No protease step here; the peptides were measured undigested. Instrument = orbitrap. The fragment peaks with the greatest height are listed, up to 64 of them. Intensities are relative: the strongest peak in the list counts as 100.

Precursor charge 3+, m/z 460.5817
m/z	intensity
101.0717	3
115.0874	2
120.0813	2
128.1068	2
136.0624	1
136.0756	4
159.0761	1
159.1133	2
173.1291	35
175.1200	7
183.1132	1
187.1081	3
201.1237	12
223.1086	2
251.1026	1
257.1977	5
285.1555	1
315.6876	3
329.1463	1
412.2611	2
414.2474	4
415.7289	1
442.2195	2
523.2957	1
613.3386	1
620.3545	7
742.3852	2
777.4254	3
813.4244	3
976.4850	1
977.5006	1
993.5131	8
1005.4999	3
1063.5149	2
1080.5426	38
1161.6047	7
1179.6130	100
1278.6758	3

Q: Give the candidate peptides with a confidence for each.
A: TVVSYAEVRAER
Chance of being right: 99%

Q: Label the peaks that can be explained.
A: 1179.6130 [y10]; 1080.5426 [y9]; 173.1291 [a2]; 201.1237 [b2]; 993.5131 [y8]; 175.1200 [y1]; 1161.6047 [y10-H2O]; 136.0756 [imm(Y)]; 813.4244 [y7-NH3]; 1278.6758 [y11]; 187.1081 [internal VS]; 315.6876 [y5++]; 223.1086 [internal SY-CO]; 1063.5149 [y9-NH3]; 159.1133 [internal VS-CO]; 742.3852 [y6-NH3]; 976.4850 [y8-NH3]; 183.1132 [b2-H2O]; 251.1026 [internal SY]; 613.3386 [y5-NH3]; 415.7289 [y7++]

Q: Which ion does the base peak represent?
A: m/z 1179.6130 is due to y10, that is, the last 10 residues (VSYAEVRAER), charge 1+.

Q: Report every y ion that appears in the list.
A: y1, y5, y7, y8, y9, y10 and y11.

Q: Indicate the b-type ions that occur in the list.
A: b2.

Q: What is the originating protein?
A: Circadian locomoter output cycles protein kaput (CLOCK, O15516), residues 374 to 385.